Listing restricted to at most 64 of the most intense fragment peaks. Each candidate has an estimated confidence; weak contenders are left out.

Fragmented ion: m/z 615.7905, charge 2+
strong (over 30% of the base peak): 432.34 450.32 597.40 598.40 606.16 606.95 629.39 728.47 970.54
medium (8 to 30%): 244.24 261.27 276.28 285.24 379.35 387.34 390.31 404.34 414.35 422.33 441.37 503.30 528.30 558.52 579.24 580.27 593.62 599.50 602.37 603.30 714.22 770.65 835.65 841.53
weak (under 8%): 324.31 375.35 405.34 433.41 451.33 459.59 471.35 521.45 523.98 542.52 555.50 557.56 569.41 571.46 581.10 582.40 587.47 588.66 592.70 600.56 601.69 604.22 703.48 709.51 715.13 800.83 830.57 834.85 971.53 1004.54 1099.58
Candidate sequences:
1. MEELVTSMYK (very high, 99%)
PTMs: none
Share of listed intensity explained: 22%
Backbone bonds with an ion: 7 of 9
Precursor neutral mass: 1229.566 Da
Order taken from the database: M8-K10
Ion assignments: 261.27 (b2), 390.31 (b3), 441.37 (y3), 503.30 (b4), 528.30 (y4), 602.37 (b5), 629.39 (y5), 703.48 (b6), 728.47 (y6), 841.53 (y7), 970.54 (y8), 971.53 (y8 M+1), 1099.58 (y9)

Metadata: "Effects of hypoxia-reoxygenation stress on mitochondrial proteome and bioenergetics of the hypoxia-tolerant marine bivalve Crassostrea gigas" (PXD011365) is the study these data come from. Sampled organism(s): Magallana gigas. Proteins were cut into peptides with trypsin. Peptide fragmentation: CID. Fragment tolerance: 0.5 m/z.